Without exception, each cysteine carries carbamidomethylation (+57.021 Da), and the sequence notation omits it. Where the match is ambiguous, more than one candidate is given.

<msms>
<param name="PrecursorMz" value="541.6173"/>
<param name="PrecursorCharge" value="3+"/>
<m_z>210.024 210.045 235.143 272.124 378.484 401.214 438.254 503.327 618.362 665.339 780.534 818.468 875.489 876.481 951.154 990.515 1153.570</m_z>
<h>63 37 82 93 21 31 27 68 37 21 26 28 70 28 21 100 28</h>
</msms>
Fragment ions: 503.33 -> y4 | 618.36 -> y5 +D | 818.47 -> y7 +SL | 875.49 -> y8 +G | 438.25 -> y8++ | 990.52 -> y9 +D | 1153.57 -> y10 +Y | 272.12 -> b3 +GDV
Shortlist:
#1 GDVVVYDGSLDSLKR - 0.99
Modified residues: none; Theoretical neutral mass: 1621.8312 Da; Error: -0.7 ppm; Intensity explained: 58%; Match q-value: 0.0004; Protein: Translation initiation factor IF-2 (infB, B1XI09); Protein positions: 918-932; Observed mass: 1621.830 Da; Residues the ladder does not order: G1-V3, S9-L10, S12-R15

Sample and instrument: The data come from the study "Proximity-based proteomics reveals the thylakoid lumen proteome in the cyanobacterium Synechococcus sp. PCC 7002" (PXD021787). The study covers Synechococcus sp. and Picosynechococcus sp. PCC 7002. APEX2 proximity labelling was used to map the thylakoid lumen proteome of the cyanobacterium Synechococcus sp. PCC 7002. Biotinylated proteins from cells expressing lumen-targeted PsbU-APEX2 were compared with those from cells expressing cytoplasmic GFP-APEX2 (two independent samples each) by label-free proteomics. Experimental condition: strain: PCC 7002; material: cells; medium: A+ medium, 37 °C, continuous light; treatment: biotin-phenol 2.5 mM 30 min then H2O2 10 mM 1 min (APEX2 labelling); extract: streptavidin enrichment of biotinylated proteins, on-bead trypsin digest. Digestion was done with trypsin. Run on Q Exactive HF-X. Processing: isotope clusters collapsed and converted to charge 1; other peaks left as measured.